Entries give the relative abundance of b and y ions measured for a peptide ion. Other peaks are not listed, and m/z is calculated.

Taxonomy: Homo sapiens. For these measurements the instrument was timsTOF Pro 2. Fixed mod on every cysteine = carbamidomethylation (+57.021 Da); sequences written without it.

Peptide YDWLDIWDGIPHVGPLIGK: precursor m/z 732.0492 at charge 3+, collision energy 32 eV
317.218   29 = y3
465.177   12 = b3
527.355   100 = y5
578.261   24 = b4
683.445   65 = y7
694.888   38 = y13(2+)
751.430   44 = y14(2+)
1087.662   13 = y11

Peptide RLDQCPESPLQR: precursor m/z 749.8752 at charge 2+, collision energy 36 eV
385.219   100 = b3
600.346   96 = y5
673.309   34 = b5
826.442   76 = y7
899.404   15 = b7
1114.531   15 = y9
1342.642   52 = y11

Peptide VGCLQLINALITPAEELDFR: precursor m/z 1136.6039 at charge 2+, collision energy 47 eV
317.128   18 = b3
322.187   43 = y2
430.212   39 = b4
437.214   45 = y3
550.298   11 = y4
558.270   24 = b5
671.354   100 = b6
679.341   44 = y5
784.439   40 = b7
898.482   21 = b8
969.519   31 = b9
976.473   75 = y8
1077.521   55 = y9
1082.603   73 = b10
1190.605   50 = y10
1195.687   51 = b11
1296.734   21 = b12
1303.689   9 = y11
1374.726   29 = y12
1488.769   25 = y13
1601.853   10 = y14

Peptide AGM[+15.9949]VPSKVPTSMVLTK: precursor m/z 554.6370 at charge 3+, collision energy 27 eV
248.160   51 = y2
276.101   100 = b3
460.313   13 = y4
472.222   65 = b5
595.844   30 = y11(2+)
644.371   62 = y12(2+)
678.385   65 = y6
687.349   35 = b7
693.905   13 = y13(2+)
758.399   44 = b15(2+)
767.423   35 = y14(2+)
786.418   12 = b8
876.486   71 = y8
1287.734   12 = y12

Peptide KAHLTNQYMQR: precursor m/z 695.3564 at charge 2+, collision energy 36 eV
303.178   15 = y2
434.218   15 = y3
450.282   51 = b4
551.330   34 = b5
597.281   69 = y4
665.373   59 = b6
725.340   59 = y5
793.432   31 = b7
839.383   100 = y6
940.431   49 = y7
1053.515   64 = y8
1190.573   45 = y9
1215.594   30 = b10
1261.611   15 = y10

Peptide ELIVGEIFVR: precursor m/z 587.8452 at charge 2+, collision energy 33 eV
243.134   58 = b2
356.218   62 = b3
421.256   64 = y3
534.340   30 = y4
663.382   44 = y5
720.404   49 = y6
819.472   100 = y7
932.556   36 = y8

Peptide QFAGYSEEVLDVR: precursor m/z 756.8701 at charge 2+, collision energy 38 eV
274.187   95 = y2
276.134   13 = b2
347.171   55 = b3
389.214   12 = y3
404.193   49 = b4
502.298   97 = y4
567.256   40 = b5
601.367   100 = y5
654.288   14 = b6
730.409   64 = y6
783.331   31 = b7
859.452   50 = y7
946.484   84 = y8
1109.547   12 = y9
1166.569   53 = y10
1237.606   53 = y11
1384.674   13 = y12

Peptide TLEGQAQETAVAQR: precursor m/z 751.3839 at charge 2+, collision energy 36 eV
215.139   17 = b2
303.178   18 = y2
344.182   14 = b3
374.215   100 = y3
401.203   5 = b4
473.283   50 = y4
529.262   24 = b5
544.320   56 = y5
600.299   26 = b6
645.368   69 = y6
728.357   15 = b7
774.410   37 = y7
857.400   6 = b8
902.469   41 = y8
958.448   12 = b9
973.506   31 = y9
1029.485   7 = b10
1101.565   5 = y10
1158.586   26 = y11
1199.590   9 = b12
1287.629   29 = y12

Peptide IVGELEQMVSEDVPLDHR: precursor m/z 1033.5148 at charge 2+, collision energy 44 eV
312.178   100 = y2
399.224   34 = b4
512.308   57 = b5
540.289   31 = y4
637.342   98 = y5
641.350   42 = b6
736.410   47 = y6
769.409   33 = b7
851.437   14 = y7
900.450   26 = b8
980.480   48 = y8
999.518   12 = b9
1067.512   52 = y9
1086.550   32 = b10
1166.580   32 = y10
1297.620   12 = y11
1330.620   25 = b12
1429.688   26 = b13
1554.722   11 = y13
1667.806   44 = y14

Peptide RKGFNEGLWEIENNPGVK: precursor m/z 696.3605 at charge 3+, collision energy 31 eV
395.204   53 = b7(2+)
400.255   59 = y4
435.738   14 = y8(2+)
451.746   89 = b8(2+)
489.293   11 = b4
514.298   60 = y5
544.785   37 = b9(2+)
593.299   16 = y10(2+)
603.336   26 = b5
609.307   100 = b10(2+)
628.341   49 = y6
649.841   85 = y11(2+)
732.379   13 = b6
757.384   71 = y7
789.400   38 = b7
870.468   40 = y8
902.484   15 = b8
999.511   37 = y9
1088.564   12 = b9
1185.590   82 = y10
1217.606   34 = b10

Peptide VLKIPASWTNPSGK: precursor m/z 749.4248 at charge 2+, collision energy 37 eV
341.255   21 = b3
388.219   49 = y4
454.339   100 = b4
502.262   24 = y5
603.310   70 = y6
789.389   73 = y7
1044.511   79 = y10
1157.595   9 = y11
1285.690   21 = y12

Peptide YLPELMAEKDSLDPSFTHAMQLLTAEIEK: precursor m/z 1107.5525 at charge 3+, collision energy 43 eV
503.250   40 = b4
908.469   40 = y16(2+)
965.983   93 = y17(2+)
1073.512   19 = b19(2+)
1246.671   74 = y11
1259.603   81 = b22(2+)
1383.730   49 = y12
1522.751   18 = y27(2+)
1587.772   100 = b28(2+)

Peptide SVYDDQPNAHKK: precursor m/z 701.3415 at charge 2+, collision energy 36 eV
275.208   67 = y2
412.267   100 = y3
465.198   63 = b4
483.304   66 = y4
694.399   61 = y6
708.284   14 = b6
805.336   14 = b7
822.458   17 = y7
937.485   45 = y8
990.416   14 = b9
1052.512   45 = y9
1215.575   81 = y10
1255.570   31 = b11